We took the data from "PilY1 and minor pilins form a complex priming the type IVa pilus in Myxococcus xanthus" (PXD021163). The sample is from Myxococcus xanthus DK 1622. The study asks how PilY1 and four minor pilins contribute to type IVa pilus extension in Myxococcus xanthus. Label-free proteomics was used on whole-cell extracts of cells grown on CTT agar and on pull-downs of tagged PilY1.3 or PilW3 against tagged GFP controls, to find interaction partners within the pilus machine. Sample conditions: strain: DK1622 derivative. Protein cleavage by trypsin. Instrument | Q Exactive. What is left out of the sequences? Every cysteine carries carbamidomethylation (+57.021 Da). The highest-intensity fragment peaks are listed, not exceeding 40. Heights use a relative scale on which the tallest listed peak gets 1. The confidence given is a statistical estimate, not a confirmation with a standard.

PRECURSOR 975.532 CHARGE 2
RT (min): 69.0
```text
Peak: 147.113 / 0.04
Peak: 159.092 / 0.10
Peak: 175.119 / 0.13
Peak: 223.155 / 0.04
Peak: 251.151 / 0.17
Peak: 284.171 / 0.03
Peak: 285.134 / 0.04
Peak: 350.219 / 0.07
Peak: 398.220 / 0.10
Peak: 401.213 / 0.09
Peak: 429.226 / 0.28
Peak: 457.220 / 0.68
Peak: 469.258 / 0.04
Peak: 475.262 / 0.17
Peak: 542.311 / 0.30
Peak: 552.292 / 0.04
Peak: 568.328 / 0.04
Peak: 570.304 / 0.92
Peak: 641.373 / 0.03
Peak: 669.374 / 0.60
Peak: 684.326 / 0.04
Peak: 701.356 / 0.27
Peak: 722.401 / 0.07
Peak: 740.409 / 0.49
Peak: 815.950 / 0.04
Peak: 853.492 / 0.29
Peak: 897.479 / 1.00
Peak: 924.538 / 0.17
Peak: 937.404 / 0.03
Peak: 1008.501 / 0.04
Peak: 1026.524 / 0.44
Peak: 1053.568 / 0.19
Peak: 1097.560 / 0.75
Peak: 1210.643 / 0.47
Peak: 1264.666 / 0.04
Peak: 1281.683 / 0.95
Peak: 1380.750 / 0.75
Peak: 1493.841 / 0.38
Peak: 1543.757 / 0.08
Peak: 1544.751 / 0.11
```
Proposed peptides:
- TAFHLVALAEPVPEAQTR 0.90
PTMs: none
Formula: C88H140N24O26
Monoisotopic mass: 1949.0371 Da
Backbone bonds with an ion: 11 of 17
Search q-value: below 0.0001
From protein: arsenite-transporting ATPase (MXAN_4041, Q1D553)
Protein positions: 216-233
Neutral mass: 1949.049 Da
Peak labels:
m/z 175.119: y1
m/z 475.262: y4
m/z 701.356: y6
m/z 897.479: y8
m/z 1026.524: y9
m/z 1097.560: y10
m/z 1210.643: y11
m/z 1281.683: y12
m/z 1380.750: y13
m/z 1493.841: y14
m/z 815.950: y15^2
m/z 457.220: b4
m/z 570.304: b5
m/z 669.374: b6
m/z 740.409: b7
m/z 853.492: b8
m/z 924.538: b9
m/z 1053.568: b10
m/z 684.326: y6-NH3
m/z 1264.666: y12-NH3
m/z 552.292: b5-H2O
m/z 722.401: b7-H2O
m/z 429.226: a4
m/z 542.311: a5
m/z 641.373: a6
m/z 223.155: int HL-CO
m/z 251.151: int HL
m/z 285.134: int FH
m/z 350.219: int HLV
m/z 398.220: int FHL
m/z 469.258: int AFHL